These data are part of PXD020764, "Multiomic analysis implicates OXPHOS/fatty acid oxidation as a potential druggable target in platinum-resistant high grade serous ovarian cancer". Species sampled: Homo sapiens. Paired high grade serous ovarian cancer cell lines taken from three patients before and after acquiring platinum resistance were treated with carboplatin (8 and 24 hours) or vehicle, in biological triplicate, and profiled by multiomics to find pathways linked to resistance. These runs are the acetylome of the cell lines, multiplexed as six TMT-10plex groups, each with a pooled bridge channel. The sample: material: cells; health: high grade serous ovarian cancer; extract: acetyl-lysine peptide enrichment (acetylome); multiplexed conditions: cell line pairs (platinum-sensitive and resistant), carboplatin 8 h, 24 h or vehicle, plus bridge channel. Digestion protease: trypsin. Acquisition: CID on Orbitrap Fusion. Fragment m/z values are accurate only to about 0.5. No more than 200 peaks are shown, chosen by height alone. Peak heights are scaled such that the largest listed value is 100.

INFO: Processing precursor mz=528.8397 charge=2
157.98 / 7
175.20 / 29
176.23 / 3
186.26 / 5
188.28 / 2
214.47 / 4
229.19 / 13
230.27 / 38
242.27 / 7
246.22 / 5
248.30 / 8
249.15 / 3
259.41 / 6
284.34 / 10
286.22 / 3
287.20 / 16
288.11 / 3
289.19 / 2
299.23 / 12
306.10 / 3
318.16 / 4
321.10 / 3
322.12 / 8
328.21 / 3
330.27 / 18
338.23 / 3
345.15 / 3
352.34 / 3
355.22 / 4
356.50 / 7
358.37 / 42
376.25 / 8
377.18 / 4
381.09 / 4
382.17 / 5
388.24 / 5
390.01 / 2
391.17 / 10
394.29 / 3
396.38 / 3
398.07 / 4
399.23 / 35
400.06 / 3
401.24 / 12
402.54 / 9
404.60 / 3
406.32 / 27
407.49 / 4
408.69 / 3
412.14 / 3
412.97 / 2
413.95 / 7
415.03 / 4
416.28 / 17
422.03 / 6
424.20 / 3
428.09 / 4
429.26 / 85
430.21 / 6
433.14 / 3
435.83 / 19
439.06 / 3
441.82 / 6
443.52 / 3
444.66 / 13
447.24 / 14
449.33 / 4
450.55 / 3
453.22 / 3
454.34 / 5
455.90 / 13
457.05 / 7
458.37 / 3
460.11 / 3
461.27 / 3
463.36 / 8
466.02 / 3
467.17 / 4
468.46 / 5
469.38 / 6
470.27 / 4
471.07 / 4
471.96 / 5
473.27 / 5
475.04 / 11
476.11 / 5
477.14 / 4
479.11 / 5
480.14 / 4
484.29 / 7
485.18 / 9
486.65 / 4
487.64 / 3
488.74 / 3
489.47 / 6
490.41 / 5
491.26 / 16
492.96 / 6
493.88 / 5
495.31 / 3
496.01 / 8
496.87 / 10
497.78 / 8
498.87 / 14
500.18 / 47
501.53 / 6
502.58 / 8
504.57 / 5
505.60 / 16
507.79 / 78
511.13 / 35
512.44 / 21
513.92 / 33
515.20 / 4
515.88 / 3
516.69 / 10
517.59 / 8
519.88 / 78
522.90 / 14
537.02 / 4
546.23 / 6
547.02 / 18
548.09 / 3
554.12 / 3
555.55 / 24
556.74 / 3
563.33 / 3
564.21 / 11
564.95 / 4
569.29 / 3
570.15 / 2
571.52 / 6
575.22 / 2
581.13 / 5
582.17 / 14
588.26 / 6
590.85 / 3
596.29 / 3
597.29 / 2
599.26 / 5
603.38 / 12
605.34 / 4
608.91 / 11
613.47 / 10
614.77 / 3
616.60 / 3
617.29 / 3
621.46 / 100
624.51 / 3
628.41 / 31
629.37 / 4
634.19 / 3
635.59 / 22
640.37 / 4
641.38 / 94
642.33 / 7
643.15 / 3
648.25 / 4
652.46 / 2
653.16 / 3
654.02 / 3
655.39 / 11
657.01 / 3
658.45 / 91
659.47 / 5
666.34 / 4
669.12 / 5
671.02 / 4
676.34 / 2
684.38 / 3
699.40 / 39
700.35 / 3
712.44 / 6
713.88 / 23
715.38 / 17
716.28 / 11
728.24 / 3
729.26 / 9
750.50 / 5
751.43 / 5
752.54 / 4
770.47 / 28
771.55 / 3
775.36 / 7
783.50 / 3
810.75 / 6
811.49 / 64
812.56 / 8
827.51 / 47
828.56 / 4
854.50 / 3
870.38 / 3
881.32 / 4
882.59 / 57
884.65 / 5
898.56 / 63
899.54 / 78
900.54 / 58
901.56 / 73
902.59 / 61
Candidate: (+229.16)-GAAVIK(+42.01)AR
Match probability: 0.98
Modifications: a TMT 6/10/11-plex tag on the N-terminus and acetylation on K6; Chemical formula: C44[13C]4H86N13[15N]O12; Intensity explained: 24%; Backbone bonds with an ion: 6 of 7; From protein: Malate dehydrogenase, cytoplasmic (MDH1, P40925); Organism: Homo sapiens; Measured neutral mass: 1055.665 Da; Stretches of unproven order: V4-I5
Ion assignments:
mz,ion
175.20,y1
246.22,y2
287.20,b1
330.27,a2
401.24,a3
416.28,y3
429.26,b3
430.21,b3 M+1
519.88,precursor-H2O++
628.41,y5
629.37,y5 M+1
641.38,b5
642.33,b5 M+1
699.40,y6
700.35,y6 M+1
770.47,y7
771.55,y7 M+1
811.49,b6
812.56,b6 M+1
882.59,b7